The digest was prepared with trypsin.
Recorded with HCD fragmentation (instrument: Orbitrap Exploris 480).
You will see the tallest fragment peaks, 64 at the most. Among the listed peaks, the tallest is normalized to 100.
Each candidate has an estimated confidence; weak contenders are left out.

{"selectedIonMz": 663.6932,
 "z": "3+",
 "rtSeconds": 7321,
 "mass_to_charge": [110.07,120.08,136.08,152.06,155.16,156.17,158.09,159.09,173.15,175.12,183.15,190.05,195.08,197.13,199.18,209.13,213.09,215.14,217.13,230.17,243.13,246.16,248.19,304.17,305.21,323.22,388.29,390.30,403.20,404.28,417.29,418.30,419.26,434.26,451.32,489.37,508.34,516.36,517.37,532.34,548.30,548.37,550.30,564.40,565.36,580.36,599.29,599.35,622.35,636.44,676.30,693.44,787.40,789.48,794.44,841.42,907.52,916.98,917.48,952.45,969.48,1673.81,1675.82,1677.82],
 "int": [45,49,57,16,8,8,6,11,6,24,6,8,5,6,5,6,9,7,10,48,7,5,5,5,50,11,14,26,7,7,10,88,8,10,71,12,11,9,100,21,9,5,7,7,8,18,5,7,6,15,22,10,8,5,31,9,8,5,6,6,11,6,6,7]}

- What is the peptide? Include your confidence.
  [TMTpro]-LNFDLIQELSHEAR, probability 0.99

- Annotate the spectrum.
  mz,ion
418.30,b1
305.21,tag ion
120.08,Imm-F
110.07,Imm-H
794.44,b4
390.30,a1
175.12,y1
532.34,b2
969.48,y8
841.42,y7
907.52,b5
158.09,y1-NH3
952.45,y8-NH3
599.29,y5
246.16,y2